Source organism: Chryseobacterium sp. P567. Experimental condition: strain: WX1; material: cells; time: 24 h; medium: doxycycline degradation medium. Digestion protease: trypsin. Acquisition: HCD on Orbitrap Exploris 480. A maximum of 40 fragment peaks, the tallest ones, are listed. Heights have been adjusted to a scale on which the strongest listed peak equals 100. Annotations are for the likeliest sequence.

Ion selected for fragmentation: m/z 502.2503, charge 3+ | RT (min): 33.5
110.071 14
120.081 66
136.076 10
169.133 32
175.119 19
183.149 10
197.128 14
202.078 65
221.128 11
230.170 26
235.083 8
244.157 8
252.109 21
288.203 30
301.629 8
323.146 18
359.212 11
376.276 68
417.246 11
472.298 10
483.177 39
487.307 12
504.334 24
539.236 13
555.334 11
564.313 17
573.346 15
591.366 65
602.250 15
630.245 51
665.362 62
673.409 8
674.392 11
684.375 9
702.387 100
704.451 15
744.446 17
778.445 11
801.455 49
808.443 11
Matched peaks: 175.119 -> y(1) +R | 288.203 -> y(2) +I | 417.246 -> y(3) +E | 564.313 -> y(4) +F | 665.362 -> y(5) +T | 778.445 -> y(6) +I | 252.109 -> b(2) +NH | 323.146 -> b(3) +A | 483.177 -> b(4) +C(+57.02) | 630.245 -> b(5) +F | 235.083 -> b(2)-NH3 | 602.250 -> a(5) | 110.071 -> Imm-H | 120.081 -> Imm-F
Peptide call: NHAC(+57.02)FPITFEIR
Confidence: 0.99
Elemental formula: C68H101N19O18S
Theoretical neutral mass: 1503.7293 Da
Matched intensity: 38%
Cleavages seen: 10 of 11
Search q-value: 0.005
Precursor neutral mass: 1503.729 Da